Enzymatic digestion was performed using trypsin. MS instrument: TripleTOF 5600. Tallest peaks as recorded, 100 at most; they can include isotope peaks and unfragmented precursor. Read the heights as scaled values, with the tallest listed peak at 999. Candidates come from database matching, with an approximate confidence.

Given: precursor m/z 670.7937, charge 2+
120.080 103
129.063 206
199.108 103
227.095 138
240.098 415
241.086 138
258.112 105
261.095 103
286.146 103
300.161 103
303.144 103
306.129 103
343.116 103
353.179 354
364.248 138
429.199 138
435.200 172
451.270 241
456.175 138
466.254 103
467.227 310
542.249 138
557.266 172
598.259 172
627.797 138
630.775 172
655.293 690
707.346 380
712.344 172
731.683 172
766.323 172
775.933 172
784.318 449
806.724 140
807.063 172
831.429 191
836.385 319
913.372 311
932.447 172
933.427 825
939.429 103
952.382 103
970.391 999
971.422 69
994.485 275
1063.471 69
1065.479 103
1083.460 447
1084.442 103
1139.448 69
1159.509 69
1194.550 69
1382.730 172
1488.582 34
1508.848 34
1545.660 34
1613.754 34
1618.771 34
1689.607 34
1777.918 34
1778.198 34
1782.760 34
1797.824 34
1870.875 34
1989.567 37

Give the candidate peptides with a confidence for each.
EQLGEEGYREM [99%]

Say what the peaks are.
435.200 y3, 598.259 y4, 655.293 y5, 784.318 y6, 913.372 y7, 970.391 y8, 1083.460 y9, 542.249 y9 2+, 258.112 b2, 557.266 b5, 261.095 y2-H2O, 766.323 y6-H2O, 952.382 y8-H2O, 1065.479 y9-H2O, 240.098 b2-H2O, 241.086 b2-NH3, 353.179 b3-H2O, 429.199 int. LGEE

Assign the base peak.
At m/z 970.391: y8, corresponding to the last 8 residues (GEEGYREM), charge 1+.

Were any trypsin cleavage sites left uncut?
Yes, 1; the enzyme did not cut after R9.

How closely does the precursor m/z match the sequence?
Calculated m/z: 670.7930; error: +1.1 ppm.